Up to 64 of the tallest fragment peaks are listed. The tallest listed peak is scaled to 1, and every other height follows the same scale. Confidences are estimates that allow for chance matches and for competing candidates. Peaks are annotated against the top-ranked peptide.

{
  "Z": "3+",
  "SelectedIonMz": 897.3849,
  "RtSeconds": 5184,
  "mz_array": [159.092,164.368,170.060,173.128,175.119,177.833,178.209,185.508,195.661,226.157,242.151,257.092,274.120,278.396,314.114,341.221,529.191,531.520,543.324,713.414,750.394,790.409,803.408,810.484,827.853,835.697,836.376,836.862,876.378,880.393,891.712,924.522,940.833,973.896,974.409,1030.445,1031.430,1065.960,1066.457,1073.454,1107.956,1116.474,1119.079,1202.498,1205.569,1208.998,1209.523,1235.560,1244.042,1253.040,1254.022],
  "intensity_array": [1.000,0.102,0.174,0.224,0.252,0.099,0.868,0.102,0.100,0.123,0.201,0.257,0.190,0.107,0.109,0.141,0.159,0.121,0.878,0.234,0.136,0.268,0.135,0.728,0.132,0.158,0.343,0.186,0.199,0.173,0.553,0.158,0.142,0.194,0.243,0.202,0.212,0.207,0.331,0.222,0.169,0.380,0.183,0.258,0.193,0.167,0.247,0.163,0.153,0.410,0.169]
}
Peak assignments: nothing assigned
Best match: no peptide assigned
Measured neutral mass: 2689.133 Da

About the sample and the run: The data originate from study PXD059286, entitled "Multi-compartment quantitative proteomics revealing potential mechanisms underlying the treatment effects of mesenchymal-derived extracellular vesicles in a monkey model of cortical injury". The sample analysed here came from Macaca mulatta. Recorded for this sample: material: depleted plasma; health: cortical injury of primary motor cortex; time: 14 days after injury (before second infusion). Proteolytic enzyme: trypsin. Instrument: Orbitrap Fusion Lumos; fragmentation: HCD.